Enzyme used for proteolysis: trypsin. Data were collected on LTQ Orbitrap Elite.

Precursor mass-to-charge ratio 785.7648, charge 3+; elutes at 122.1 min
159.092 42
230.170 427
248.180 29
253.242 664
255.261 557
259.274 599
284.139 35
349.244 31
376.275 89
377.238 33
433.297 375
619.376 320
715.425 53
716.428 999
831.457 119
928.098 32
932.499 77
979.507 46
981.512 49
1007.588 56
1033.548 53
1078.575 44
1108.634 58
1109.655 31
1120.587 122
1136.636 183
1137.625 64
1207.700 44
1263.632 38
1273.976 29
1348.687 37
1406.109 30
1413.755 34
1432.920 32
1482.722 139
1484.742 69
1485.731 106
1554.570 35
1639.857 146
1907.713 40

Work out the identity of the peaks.
* 376.275 = y1+ +K(+229.16)
* 433.297 = y2+ +G
* 619.376 = y3+ +W
* 716.428 = y4+ +P
* 831.457 = y5+ +D
* 932.499 = y6+ +T
* 1033.548 = y7+ +T
* 1120.587 = y8+ +S
* 1348.687 = y10+ +EV
* 377.238 = b1+ +(+229.16)-F
* 1007.588 = b5+
* 1136.636 = b6+ +E
* 1639.857 = b11+
* 981.512 = b14-H2O++
* 349.244 = a1+
* 1108.634 = a6+
* 284.139 = internal PW
* 159.092 = Imm-W
* 230.170 = intact tag

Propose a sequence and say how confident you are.
(+229.16)-FK(+229.16)SGEEVSTTDPWGK(+229.16)
Probability: 0.99

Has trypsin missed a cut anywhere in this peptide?
The missed-cleavage count is 1, with no cut after K2.

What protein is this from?
Uncharacterized protein (MGAL_10B091240, A0A8B6BMA1), residues 67 to 81.

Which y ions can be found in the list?
y1, y2, y3, y4, y5, y6, y7, y8 and y10.